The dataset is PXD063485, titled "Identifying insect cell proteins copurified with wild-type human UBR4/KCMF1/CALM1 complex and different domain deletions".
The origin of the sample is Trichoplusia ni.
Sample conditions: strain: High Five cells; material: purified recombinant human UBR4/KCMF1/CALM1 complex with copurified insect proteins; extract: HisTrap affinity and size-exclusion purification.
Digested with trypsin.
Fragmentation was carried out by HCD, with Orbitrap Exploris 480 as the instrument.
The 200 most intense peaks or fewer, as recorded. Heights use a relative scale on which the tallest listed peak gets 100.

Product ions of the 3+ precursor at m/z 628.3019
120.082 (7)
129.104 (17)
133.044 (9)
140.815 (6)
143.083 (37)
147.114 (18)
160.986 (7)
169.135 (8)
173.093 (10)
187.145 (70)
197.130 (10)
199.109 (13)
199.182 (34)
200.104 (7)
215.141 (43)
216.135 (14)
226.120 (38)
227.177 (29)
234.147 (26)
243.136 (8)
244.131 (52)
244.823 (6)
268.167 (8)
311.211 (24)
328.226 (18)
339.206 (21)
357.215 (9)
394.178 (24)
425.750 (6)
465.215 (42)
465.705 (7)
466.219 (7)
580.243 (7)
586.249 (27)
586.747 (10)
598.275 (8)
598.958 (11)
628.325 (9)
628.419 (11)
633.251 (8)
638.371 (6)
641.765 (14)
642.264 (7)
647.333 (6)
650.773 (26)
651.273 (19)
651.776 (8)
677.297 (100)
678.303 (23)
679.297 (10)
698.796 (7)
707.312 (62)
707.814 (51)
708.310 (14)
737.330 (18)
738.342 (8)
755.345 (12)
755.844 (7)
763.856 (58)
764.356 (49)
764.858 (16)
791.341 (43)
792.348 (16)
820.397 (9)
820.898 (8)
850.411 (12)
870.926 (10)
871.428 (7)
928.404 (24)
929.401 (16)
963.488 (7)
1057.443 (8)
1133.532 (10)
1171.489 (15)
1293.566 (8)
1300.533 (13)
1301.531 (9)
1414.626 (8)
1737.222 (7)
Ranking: {"AATLLLENEHNPDAC(+57.02)SK": "secure, 99%"}
Mods: carbamidomethylation on C15; Molecular formula: C78H127N23O29S; Intensity explained: 83%; Cleavages seen: 15 of 16; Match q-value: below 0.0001; Protein: Ankyrin-1-like isoform X1 (LOC113497879, A0A7E5VYS0); Residues the ladder does not order: none
Fragment annotation: 147.11 y1, 234.15 y2, 394.18 y3, 465.22 y4, 580.24 y5, 677.30 y6, 791.34 y7, 928.40 y8, 1057.44 y9, 1171.49 y10, 586.25 y10^2, 1300.53 y11, 650.77 y11^2, 707.31 y12^2, 763.86 y13^2, 820.40 y14^2, 870.93 y15^2, 143.08 b2, 244.13 b3, 357.22 b4, 129.10 y1-H2O, 641.77 y11-H2O^2, 698.80 y12-NH3^2, 755.35 y13-NH3^2, 226.12 b3-H2O, 339.21 b4-H2O, 216.14 a3, 173.09 int. AT, 187.15 int. TL-CO, 197.13 int. TL-H2O, 199.18 int. LL-CO, 215.14 int. TL, 227.18 int. LL, 243.14 int. LE, 328.23 int. TLL, 133.04 imm(C(cam)), 466.22 y4 13C, 586.75 y10^2 13C, 642.26 y11-H2O^2 13C, 651.27 y11^2 13C, 651.78 y11^2 13C2, 678.30 y6 13C, 707.81 y12^2 13C, 708.31 y12^2 13C2, 755.84 y13-NH3^2 13C, 764.36 y13^2 13C, 764.86 y13^2 13C2, 792.35 y7 13C, 820.90 y14^2 13C, 871.43 y15^2 13C, 929.40 y8 13C, 1301.53 y11 13C